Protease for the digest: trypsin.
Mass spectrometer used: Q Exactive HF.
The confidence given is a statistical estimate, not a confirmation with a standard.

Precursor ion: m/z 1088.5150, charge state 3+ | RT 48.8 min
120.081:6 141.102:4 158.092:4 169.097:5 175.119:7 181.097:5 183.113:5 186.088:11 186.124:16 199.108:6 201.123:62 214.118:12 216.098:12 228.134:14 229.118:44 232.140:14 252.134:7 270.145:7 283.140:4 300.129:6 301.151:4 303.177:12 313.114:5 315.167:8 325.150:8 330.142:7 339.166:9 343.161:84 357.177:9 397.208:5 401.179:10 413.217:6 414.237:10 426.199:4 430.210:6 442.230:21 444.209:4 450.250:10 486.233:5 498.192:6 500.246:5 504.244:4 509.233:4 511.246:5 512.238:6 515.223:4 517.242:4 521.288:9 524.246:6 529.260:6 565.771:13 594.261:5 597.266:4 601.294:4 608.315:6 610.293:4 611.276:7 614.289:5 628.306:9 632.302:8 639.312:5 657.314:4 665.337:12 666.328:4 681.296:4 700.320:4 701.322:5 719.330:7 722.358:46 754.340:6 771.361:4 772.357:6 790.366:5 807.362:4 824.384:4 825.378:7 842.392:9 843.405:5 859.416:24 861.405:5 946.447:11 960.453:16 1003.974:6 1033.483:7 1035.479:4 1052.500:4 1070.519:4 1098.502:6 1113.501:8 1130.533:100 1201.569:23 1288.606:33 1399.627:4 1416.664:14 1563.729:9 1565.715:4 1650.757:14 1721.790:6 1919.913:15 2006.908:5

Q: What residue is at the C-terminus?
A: Arginine, i.e. R.

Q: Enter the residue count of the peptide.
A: It has 33 residues.

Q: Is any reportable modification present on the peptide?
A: Modifications to report: none.

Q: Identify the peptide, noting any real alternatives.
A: DLNVSQNANLSTSPTASFQSAPSSHGGSAFAGR
Confidence: confident, 99%

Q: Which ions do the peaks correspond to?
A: 120.081 imm. F | 141.102 int(AP-CO) | 158.092 y1-NH3 | 169.097 int(AP) | 175.119 y1 | 181.097 int(PT-H2O) | 186.088 int(NA) | 186.124 int(NV-CO) | 199.108 int(PT) | 201.123 a2 | 214.118 int(NV) | 216.098 int(SQ) | 228.134 int(LN) | 229.118 b2 | 232.140 y2 | 252.134 int(PTA-H2O) | 270.145 int(PTA) | 283.140 int(NVS-H2O) | 300.129 int(NAN) | 301.151 int(NVS) | 303.177 y3 | 315.167 a3 | 325.150 b3-H2O | 330.142 int(SQN) | 343.161 b3 | 357.177 int(SPTA) | 401.179 int(SQNA) | 413.217 int(NANL) | 414.237 a4 | 430.210 y9^2 | 442.230 b4 | 450.250 y4 | 504.244 int(PTASF) | 511.246 b5-H2O | 512.238 b5-NH3 | 517.242 y11^2 | 521.288 y5 | 529.260 b5 | 565.771 y12^2 | 601.294 y13^2 | 608.315 y6 | 632.302 int(PTASFQ) | 639.312 b6-H2O | 657.314 b6 | 665.337 y7 | 700.320 y15-NH3^2 | 722.358 y8 | 754.340 b7-NH3 | 771.361 b7 | 824.384 b8-H2O | 825.378 b8-NH3 | 842.392 b8 | 859.416 y9 | 861.405 y18^2 | 946.447 y10 | 960.453 y20^2 | 1003.974 y21^2 | 1033.483 y11 | 1052.500 b10-NH3 | 1113.501 y12-NH3 | 1130.533 y12 | 1201.569 y13 | 1288.606 y14 | 1399.627 y15-NH3 | 1416.664 y15 | 1563.729 y16 | 1650.757 y17 | 1721.790 y18 | 1919.913 y20 | 2006.908 y21